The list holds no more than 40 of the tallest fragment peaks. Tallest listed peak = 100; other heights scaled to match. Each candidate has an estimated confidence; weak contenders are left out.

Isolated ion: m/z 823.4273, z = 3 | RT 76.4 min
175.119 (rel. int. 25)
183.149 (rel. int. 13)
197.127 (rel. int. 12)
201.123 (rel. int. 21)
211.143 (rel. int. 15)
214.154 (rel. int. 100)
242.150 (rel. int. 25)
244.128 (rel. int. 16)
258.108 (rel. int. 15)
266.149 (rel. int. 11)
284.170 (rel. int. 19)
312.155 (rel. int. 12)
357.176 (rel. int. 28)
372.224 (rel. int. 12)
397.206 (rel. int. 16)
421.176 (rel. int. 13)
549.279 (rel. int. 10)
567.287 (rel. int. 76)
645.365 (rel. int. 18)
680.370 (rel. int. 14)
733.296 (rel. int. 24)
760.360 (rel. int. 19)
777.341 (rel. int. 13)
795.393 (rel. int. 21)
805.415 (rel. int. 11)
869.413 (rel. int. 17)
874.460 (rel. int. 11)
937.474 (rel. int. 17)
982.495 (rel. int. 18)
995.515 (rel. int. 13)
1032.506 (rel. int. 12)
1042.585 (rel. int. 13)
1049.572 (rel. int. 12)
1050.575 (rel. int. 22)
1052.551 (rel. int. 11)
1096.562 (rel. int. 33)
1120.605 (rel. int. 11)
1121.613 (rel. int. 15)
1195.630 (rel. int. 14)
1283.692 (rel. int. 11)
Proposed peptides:
* [+57.0215]-AIDYGAEIVNGLVTSIDIPADHK, probability 40%
Measured neutral mass: 2467.260 Da
Assigned peaks:
- 284.170: y2+
- 567.287: y5+
- 680.370: y6+
- 795.393: y7+
- 995.515: y9+
- 1096.562: y10+
- 1195.630: y11+
- 242.150: b2+
- 357.176: b3+
- 777.341: b7+
- 549.279: y5-H2O+
- 214.154: a2+
- 183.149: int IP-CO
- 201.123: int VT
- 211.143: int IP
- 258.108: int GAE
- 397.206: int DIPA

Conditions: The biological material was derived from Phaeodactylum tricornutum. The sample: material: cells. enzyme=trypsin. MS used: Q Exactive Plus.